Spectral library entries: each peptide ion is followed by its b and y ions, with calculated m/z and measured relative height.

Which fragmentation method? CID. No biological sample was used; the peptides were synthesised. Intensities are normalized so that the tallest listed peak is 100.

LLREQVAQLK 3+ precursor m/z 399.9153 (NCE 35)
(227.175, 6%) = b2
(230.150, 1%) = y4(2+)
(256.663, 1%) = b4(2+)
(260.197, 2%) = y2
(279.684, 2%) = y5(2+)
(320.692, 8%) = b5(2+)
(370.227, 10%) = b6(2+)
(383.277, 3%) = b3
(388.255, 12%) = y3
(459.293, 37%) = y4
(469.775, 2%) = b8(2+)
(486.285, 100%) = y8(2+)
(512.319, 2%) = b4
(542.827, 76%) = y9(2+)
(558.361, 12%) = y5
(640.378, 7%) = b5

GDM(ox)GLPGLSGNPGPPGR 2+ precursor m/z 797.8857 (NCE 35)
(377.113, 1%) = b4
(426.246, 21%) = y4
(483.267, 1%) = y5
(490.197, 23%) = b5
(553.291, 14%) = y12(2+)
(580.320, 29%) = y6
(644.271, 1%) = b7
(694.363, 2%) = y7
(711.862, 2%) = y15(2+)
(751.385, 7%) = y8
(757.355, 9%) = b8
(838.417, 13%) = y9
(844.387, 4%) = b9
(901.408, 2%) = b10
(951.501, 2%) = y10
(1008.522, 2%) = y11
(1015.451, 16%) = b11
(1105.575, 100%) = y12
(1112.504, 1%) = b12
(1169.526, 6%) = b13
(1275.680, 1%) = y14

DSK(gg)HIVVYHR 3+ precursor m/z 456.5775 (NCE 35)
(175.119, 11%) = y1
(203.066, 6%) = b2
(238.124, 7%) = y3(2+)
(287.658, 17%) = y4(2+)
(291.635, 3%) = b4(2+)
(312.178, 16%) = y2
(337.193, 14%) = y5(2+)
(348.177, 10%) = b5(2+)
(393.735, 16%) = y6(2+)
(397.711, 53%) = b6(2+)
(445.204, 46%) = b3
(447.246, 14%) = b7(2+)
(462.264, 11%) = y7(2+)
(475.241, 61%) = y3
(528.777, 7%) = b8(2+)
(574.310, 100%) = y4
(582.263, 13%) = b4
(583.333, 79%) = y8(2+)
(597.307, 10%) = b9(2+)
(626.849, 59%) = y9(2+)
(673.378, 27%) = y5
(695.347, 9%) = b5
(786.462, 3%) = y6
(794.416, 9%) = b6
(893.484, 3%) = b7

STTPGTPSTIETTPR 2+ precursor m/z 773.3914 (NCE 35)
(272.172, 3%) = y2
(373.219, 1%) = y3
(474.267, 2%) = y4
(501.267, 1%) = y9(2+)
(545.257, 4%) = b6
(551.791, 2%) = y10(2+)
(603.310, 5%) = y5
(628.828, 100%) = y12(2+)
(679.352, 24%) = y13(2+)
(716.394, 1%) = y6
(1001.526, 38%) = y9
(1102.574, 2%) = y10
(1159.595, 2%) = y11
(1256.648, 7%) = y12

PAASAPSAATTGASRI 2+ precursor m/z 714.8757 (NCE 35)
(240.134, 4%) = b3
(327.166, 4%) = b4
(375.235, 2%) = y3
(398.203, 12%) = b5
(495.256, 1%) = b6
(503.294, 4%) = y5
(516.278, 5%) = y11(2+)
(551.796, 2%) = y12(2+)
(604.341, 5%) = y6
(630.831, 2%) = y14(2+)
(649.328, 9%) = b15(2+)
(653.325, 2%) = b8
(705.389, 8%) = y7
(776.426, 10%) = y8
(825.410, 1%) = b10
(847.463, 4%) = y9
(926.458, 1%) = b11
(934.495, 4%) = y10
(1031.548, 100%) = y11
(1054.516, 1%) = b13
(1102.585, 10%) = y12
(1189.617, 8%) = y13
(1260.654, 6%) = y14

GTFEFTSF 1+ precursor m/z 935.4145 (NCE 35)
(306.145, 2%) = b3
(435.187, 5%) = b4
(501.234, 19%) = y4
(582.256, 40%) = b5
(630.277, 11%) = y5
(683.304, 79%) = b6
(770.336, 100%) = b7
(777.345, 12%) = y6
(878.393, 2%) = y7

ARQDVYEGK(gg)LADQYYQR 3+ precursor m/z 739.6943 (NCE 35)
(228.146, 2%) = b2
(303.178, 9%) = y2
(315.156, 4%) = y4(2+)
(356.204, 7%) = b3
(367.185, 3%) = b6(2+)
(460.217, 2%) = b8(2+)
(466.241, 29%) = y3
(471.231, 21%) = b4
(472.217, 5%) = y7(2+)
(528.759, 13%) = y8(2+)
(570.299, 52%) = b5
(581.286, 19%) = b9(2+)
(629.304, 44%) = y4
(637.828, 28%) = b10(2+)
(649.828, 11%) = y9(2+)
(673.347, 38%) = b11(2+)
(678.339, 24%) = y10(2+)
(730.860, 100%) = b12(2+)
(733.363, 26%) = b6
(742.860, 1%) = y11(2+)
(757.363, 42%) = y5
(794.889, 16%) = b13(2+)
(824.392, 15%) = y12(2+)
(862.405, 71%) = b7
(872.390, 72%) = y6
(873.926, 31%) = y13(2+)
(876.421, 17%) = b14(2+)
(919.427, 26%) = b8
(931.439, 4%) = y14(2+)
(943.427, 89%) = y7
(957.953, 11%) = b15(2+)
(995.469, 4%) = y15(2+)
(1021.982, 24%) = b16(2+)
(1056.511, 38%) = y8
(1073.519, 1%) = y16(2+)
(1161.565, 7%) = b9
(1274.649, 3%) = b10
(1355.670, 2%) = y10

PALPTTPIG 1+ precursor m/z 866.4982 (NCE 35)
(282.181, 5%) = b3
(286.176, 8%) = y3
(379.234, 2%) = b4
(387.224, 6%) = y4
(480.282, 5%) = b5
(581.329, 86%) = b6
(585.324, 100%) = y6
(678.382, 5%) = b7
(698.408, 36%) = y7
(769.445, 4%) = y8
(791.466, 49%) = b8

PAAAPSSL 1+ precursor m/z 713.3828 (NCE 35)
(219.134, 2%) = y2
(240.134, 4%) = b3
(306.166, 3%) = y3
(311.171, 9%) = b4
(403.219, 100%) = y4
(408.224, 4%) = b5
(474.256, 22%) = y5
(495.256, 6%) = b6
(545.293, 2%) = y6
(582.288, 17%) = b7

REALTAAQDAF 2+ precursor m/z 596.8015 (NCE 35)
(237.123, 2%) = y2
(352.150, 3%) = y3
(357.188, 6%) = b3
(421.230, 3%) = b8(2+)
(470.272, 17%) = b4
(478.743, 45%) = b9(2+)
(480.209, 9%) = y4
(514.262, 100%) = b10(2+)
(551.246, 9%) = y5
(571.320, 10%) = b5
(622.283, 4%) = y6
(642.357, 16%) = b6
(713.394, 18%) = b7
(723.331, 6%) = y7
(836.415, 1%) = y8
(841.453, 15%) = b8
(956.480, 9%) = b9
(1027.517, 12%) = b10

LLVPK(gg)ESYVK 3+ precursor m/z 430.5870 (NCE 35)
(147.113, 1%) = y1
(227.175, 30%) = b2
(326.244, 13%) = b3
(333.221, 2%) = b5(2+)
(397.742, 1%) = b6(2+)
(409.245, 2%) = y3
(482.759, 100%) = y7(2+)
(496.277, 5%) = y4
(522.790, 3%) = b8(2+)
(532.293, 81%) = y8(2+)
(588.835, 12%) = y9(2+)
(625.319, 4%) = y5